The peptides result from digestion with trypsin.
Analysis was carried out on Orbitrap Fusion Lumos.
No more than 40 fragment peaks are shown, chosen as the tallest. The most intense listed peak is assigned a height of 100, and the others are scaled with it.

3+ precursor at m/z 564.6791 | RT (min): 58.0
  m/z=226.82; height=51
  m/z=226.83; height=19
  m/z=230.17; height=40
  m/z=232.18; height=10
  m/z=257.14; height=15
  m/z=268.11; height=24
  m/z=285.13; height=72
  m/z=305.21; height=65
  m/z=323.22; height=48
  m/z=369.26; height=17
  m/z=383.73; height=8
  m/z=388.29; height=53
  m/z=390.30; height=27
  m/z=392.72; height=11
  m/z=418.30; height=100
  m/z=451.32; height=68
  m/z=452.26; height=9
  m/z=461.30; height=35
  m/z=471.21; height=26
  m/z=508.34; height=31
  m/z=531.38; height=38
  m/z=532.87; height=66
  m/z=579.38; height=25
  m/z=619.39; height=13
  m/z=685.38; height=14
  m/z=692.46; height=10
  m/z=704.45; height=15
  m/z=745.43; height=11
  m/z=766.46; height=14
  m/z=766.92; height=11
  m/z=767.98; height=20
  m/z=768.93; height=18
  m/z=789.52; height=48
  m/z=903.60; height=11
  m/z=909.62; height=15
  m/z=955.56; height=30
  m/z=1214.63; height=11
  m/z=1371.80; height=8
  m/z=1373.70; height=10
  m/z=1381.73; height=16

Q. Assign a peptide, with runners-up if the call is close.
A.
1. FHWK(tmtpro)PLAGK(tmtpro) (0.99)

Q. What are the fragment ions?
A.
257.14	a2
285.13	b2
305.21	tag ion
451.32	y1
452.26	b4^2+
471.21	b3
508.34	y2
579.38	y3
692.46	y4
704.45	y7^2+
789.52	y5